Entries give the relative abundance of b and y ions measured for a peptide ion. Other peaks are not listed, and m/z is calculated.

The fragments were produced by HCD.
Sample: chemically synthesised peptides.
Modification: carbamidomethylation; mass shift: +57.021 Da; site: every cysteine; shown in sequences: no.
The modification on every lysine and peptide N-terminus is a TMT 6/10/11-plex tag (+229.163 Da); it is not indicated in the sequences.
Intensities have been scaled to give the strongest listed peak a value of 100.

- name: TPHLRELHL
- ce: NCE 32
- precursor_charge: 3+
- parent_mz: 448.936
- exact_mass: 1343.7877
132.1019;21 y1
269.1608;17 y2
283.1684;11 b3^2
331.2179;13 b1
339.7104;2 b4^2
382.2449;3 y3
390.7400;1 y6^2
417.7610;11 b5^2
459.2694;1 y7^2
482.2823;69 b6^2
507.7958;7 y8^2
538.8243;100 b7^2
565.3296;6 b3
607.3538;51 b8^2
667.3886;3 y5
780.4727;4 y6
1014.5844;1 y8
1076.6414;2 b7
$$$$

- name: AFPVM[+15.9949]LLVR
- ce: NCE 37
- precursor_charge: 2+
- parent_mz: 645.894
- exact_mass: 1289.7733
175.1190;94 y1
274.1874;6 y2
301.2073;100 b1
387.2714;6 y3
448.2757;100 b2
500.3555;12 y4
545.3285;6 b3
644.3969;47 b4
791.4323;18 b5
843.5121;12 y7
904.5164;18 b6
990.5805;6 y8
1017.6005;6 b7
$$$$

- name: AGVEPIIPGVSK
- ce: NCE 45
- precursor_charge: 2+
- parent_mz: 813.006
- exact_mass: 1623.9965
301.2073;43 b1
358.2288;98 b2
376.2757;31 y1
457.2972;70 b3
463.3078;39 y2
586.3398;87 b4
619.3976;13 y4
683.3926;51 b5
716.4504;100 y5
796.4766;34 b6
829.5345;11 y6
909.5607;7 b7
1039.6713;3 y8
$$$$

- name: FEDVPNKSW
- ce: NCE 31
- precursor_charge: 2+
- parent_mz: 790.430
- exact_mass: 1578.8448
377.2386;14 b1
506.2812;13 b2
621.3082;100 b3
644.8687;16 b7^2
649.3871;6 y3
688.3847;17 b8^2
720.3766;35 b4
763.4300;4 y4
817.4293;2 b5
860.4828;51 y5
931.4723;2 b6
959.5512;28 y6
1074.5781;6 y7
1203.6207;5 y8
$$$$

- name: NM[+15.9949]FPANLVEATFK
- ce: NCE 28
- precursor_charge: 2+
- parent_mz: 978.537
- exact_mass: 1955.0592
344.2131;23 b1
376.2757;76 y1
491.2485;38 b2
523.3442;39 y2
624.3918;34 y3
638.3170;100 b3
695.4290;46 y4
806.4068;10 b5
824.4716;42 y5
920.4498;8 b6
923.5400;38 y6
1033.5338;15 b7
1036.6240;13 y7
1132.6022;16 b8
1150.6670;8 y8
1261.6448;18 b9
1318.7568;67 y10
1465.8252;11 y11
$$$$

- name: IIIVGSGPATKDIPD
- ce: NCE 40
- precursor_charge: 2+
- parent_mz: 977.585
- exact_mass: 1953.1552
231.0975;8 y2
343.2543;100 b1
456.3383;90 b2
569.4224;49 b3
668.4908;16 b4
725.5123;7 b5
748.4843;1 b11^2
805.9977;22 b12^2
812.5443;4 b6
816.4664;4 y5
862.5397;1 b13^2
869.5658;4 b7
917.5141;3 y6
1037.6556;1 b9
1085.6040;2 y8
1138.7034;1 b10
1142.6255;2 y9
1229.6575;1 y10
1286.6790;3 y11
1385.7474;2 y12
$$$$

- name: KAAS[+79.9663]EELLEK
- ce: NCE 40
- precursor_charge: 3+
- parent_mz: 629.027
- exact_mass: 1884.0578
294.2177;14 b1^2
329.7362;20 b2^2
365.2548;23 b3^2
376.2757;100 y1
505.3183;49 y2
577.7966;6 b6^2
587.4281;11 b1
618.4024;40 y3
634.3386;2 b7^2
658.4652;4 b2
729.5023;3 b3
731.4865;20 y4
860.5291;6 y5
989.5717;5 y6
$$$$

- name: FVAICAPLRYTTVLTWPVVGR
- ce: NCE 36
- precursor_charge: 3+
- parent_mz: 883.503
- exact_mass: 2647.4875
175.1190;73 y1
232.1404;12 y2
331.2088;10 y3
377.2386;65 b1
430.2773;7 y4
476.3070;42 b2
527.3300;53 y5
547.3442;65 b3
629.3706;32 b9^2
660.4282;47 b4
713.4093;30 y6
774.4383;7 y13^2
811.9500;23 b12^2
814.4570;38 y7
820.4589;43 b5
879.5067;22 y15^2
891.4960;68 b6
915.0253;15 y16^2
918.0262;52 b14^2
927.5411;47 y8
968.5500;100 b15^2
988.5488;8 b7
995.0406;32 y17^2
1026.6095;25 y9
1051.5826;32 y18^2
1061.5897;23 b16^2
1087.1012;90 y19^2
1101.6328;10 b8
1127.6571;33 y10
1136.6354;95 y20^2
1159.6503;13 b18^2
1228.7048;38 y11
1237.6952;23 b20^2
1391.7682;45 y12
$$$$

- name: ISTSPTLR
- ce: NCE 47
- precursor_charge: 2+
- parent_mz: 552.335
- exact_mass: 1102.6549
175.1190;100 y1
288.2030;12 y2
343.2543;29 b1
381.2112;3 y7^2
389.2507;1 y3
430.2863;19 b2
486.3035;13 y4
531.3340;22 b3
573.3355;6 y5
618.3660;40 b4
674.3832;4 y6
761.4152;13 y7
816.4664;7 b6
$$$$

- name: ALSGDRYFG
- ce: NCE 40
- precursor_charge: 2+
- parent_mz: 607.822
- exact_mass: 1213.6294
223.1077;39 y2
301.2073;100 b1
414.2914;81 b2
415.2401;59 b6^2
496.7718;10 b7^2
501.3234;45 b3
542.2722;89 y4
558.3448;39 b4
673.3718;92 b5
714.3206;8 y6
801.3526;21 y7
914.4366;30 y8
$$$$

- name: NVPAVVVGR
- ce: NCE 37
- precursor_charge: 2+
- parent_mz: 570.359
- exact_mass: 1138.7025
175.1190;45 y1
232.1404;9 y2
331.2088;8 y3
344.2131;100 b1
430.2773;7 y4
443.2816;66 b2
529.3456;5 y5
540.3343;4 b3
600.3828;6 y6
611.3714;53 b4
697.4355;95 y7
710.4398;62 b5
796.5040;18 y8
809.5082;28 b6
908.5767;5 b7
965.5981;7 b8
$$$$

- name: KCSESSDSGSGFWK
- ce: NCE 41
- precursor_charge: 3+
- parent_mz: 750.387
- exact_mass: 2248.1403
294.2177;7 b1^2
374.2330;8 b2^2
376.2757;100 y1
417.7490;10 b3^2
482.2703;34 b4^2
525.7863;15 b5^2
562.3550;68 y2
569.3024;8 b6^2
587.4281;17 b1
626.8158;82 b7^2
670.3318;17 b8^2
698.8426;21 b9^2
709.4235;14 y3
742.3586;12 b10^2
766.4449;21 y4
770.8693;15 b11^2
834.4908;3 b3
844.4035;4 b12^2
853.4769;12 y5
910.4984;13 y6
963.5334;7 b4
997.5305;18 y7
1112.5574;5 y8
1252.6244;15 b7
1286.6215;5 y10
1396.6779;3 b9
1540.7313;4 b11
$$$$

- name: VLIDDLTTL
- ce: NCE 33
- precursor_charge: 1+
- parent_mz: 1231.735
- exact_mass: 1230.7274
329.2386;52 b1
442.3227;65 b2
555.4067;34 b3
670.4337;48 b4
785.4606;100 b5
898.5447;31 b6
999.5924;21 b7
1100.6400;7 b8
$$$$